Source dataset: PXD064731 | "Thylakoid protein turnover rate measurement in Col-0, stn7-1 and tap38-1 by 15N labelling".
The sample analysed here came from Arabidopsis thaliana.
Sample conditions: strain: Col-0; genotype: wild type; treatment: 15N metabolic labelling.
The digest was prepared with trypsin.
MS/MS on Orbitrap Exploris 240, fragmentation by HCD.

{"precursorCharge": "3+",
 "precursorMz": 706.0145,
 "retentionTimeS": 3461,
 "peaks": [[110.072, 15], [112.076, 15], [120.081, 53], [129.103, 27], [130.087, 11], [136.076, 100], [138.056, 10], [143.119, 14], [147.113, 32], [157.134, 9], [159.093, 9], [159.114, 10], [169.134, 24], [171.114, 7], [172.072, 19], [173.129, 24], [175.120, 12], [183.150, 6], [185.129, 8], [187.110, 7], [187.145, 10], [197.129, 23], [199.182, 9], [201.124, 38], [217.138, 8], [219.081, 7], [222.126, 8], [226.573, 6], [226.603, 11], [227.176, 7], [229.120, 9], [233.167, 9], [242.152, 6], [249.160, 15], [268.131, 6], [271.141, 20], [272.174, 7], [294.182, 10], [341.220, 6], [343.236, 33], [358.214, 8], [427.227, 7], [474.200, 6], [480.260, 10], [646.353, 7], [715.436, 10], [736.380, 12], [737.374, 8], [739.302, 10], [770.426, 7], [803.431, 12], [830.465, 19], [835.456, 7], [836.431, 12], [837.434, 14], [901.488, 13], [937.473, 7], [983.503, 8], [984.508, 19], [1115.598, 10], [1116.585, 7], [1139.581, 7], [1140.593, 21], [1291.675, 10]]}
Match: AM(ox)LDEYYVGDIDTATVPVK, probability 0.90
Elemental formula: C94H146N20O33S | Error: +6.4 ppm | Explained intensity: 29% | Cleavages seen: 7 of 18 | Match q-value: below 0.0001 | Organism: Arabidopsis thaliana
Fragment annotation: {"147.11": "y1", "343.24": "y3", "715.44": "y7", "830.47": "y8", "1115.60": "y11", "219.08": "b2", "739.30": "b6", "129.10": "y1-H2O", "130.09": "y1-NH3", "136.08": "Y immonium"}